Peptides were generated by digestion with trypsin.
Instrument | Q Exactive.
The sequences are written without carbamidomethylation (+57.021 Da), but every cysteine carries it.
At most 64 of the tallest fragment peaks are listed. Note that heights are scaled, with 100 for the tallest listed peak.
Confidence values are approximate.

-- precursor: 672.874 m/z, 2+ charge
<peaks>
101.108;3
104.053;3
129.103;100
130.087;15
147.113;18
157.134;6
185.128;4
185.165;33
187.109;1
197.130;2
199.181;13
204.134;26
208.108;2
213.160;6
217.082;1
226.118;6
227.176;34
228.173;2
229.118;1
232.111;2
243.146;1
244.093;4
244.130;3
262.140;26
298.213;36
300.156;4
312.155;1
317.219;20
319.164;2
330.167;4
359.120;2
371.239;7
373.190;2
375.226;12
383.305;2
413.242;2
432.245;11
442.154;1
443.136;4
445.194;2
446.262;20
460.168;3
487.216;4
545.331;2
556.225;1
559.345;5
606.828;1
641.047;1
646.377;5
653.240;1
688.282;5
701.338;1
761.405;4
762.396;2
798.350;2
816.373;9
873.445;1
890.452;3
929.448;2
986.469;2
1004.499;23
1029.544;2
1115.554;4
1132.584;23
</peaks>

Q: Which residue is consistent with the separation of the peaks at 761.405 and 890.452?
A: Difference 129.047, in line with glutamate (E) (residue mass 129.043).

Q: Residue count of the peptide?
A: It contains 12 residues.

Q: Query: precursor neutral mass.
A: 1343.733 Da, found by subtracting 1.00728 from the m/z and multiplying the difference by 2.

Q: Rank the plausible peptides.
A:
1. IVKNEDTLDLGK [99%]

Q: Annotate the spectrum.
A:
m/z 129.103: y1-H2O
m/z 185.165: a2
m/z 204.134: y2
m/z 1132.584: y10
m/z 1004.499: y9
m/z 317.219: y3
m/z 147.113: y1
m/z 130.087: y1-NH3
m/z 432.245: y4
m/z 213.160: b2
m/z 646.377: y6
m/z 761.405: y7
m/z 330.167: internal DTL
m/z 487.216: internal KNED
m/z 1115.554: y10-NH3
m/z 101.108: Imm-K
m/z 460.168: internal NEDT
m/z 890.452: y8
m/z 545.331: y5
m/z 445.194: internal DTLD
m/z 359.120: internal NED
m/z 187.109: y2-NH3
m/z 312.155: internal DTL-H2O

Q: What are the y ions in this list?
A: y1, y2, y3, y4, y5, y6, y7, y8, y9 and y10.

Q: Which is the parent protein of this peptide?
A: FprA family A-type flavoprotein (FUT82_10555, A0AAE6IUG6, Treponema phagedenis), residues 126 to 137; number of other genes with the same peptide: 1.